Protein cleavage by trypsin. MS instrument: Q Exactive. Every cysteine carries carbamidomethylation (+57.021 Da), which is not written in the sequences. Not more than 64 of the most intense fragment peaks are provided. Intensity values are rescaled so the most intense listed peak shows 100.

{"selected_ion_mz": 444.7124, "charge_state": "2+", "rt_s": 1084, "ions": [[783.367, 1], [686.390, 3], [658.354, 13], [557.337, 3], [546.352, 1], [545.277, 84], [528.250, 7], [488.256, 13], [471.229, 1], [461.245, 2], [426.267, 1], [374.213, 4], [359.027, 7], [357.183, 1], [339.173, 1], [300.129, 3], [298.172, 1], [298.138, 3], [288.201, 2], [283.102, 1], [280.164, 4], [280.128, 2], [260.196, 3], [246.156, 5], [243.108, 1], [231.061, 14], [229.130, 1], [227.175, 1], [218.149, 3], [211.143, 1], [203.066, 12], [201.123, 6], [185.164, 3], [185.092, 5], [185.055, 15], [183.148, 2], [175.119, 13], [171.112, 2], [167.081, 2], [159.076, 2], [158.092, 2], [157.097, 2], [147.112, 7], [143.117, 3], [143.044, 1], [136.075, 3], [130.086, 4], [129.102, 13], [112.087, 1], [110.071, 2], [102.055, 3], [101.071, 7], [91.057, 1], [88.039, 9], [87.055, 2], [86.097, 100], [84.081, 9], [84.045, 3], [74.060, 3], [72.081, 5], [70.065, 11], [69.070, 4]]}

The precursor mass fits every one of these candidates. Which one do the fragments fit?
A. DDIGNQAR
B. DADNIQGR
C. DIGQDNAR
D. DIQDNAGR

Select A (DDIGNQAR). b and y ions matched: 7 for A, 1 for B, 2 for C and 2 for D.

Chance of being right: 99%
Peaks accounted for: 175.119 y1 | 246.156 y2 | 374.213 y3 | 488.256 y4 | 545.277 y5 | 658.354 y6 | 231.061 b2 | 158.092 y1-NH3 | 229.130 y2-NH3 | 357.183 y3-NH3 | 471.229 y4-NH3 | 528.250 y5-NH3 | 88.039 a1 | 203.066 a2 | 143.117 int. IG-CO | 171.112 int. IG | 243.108 int. NQ | 300.129 int. GNQ | 84.045 immonium Q-NH3 | 86.097 immonium L/I | 87.055 immonium N | 101.071 immonium Q | 112.087 immonium R-NH3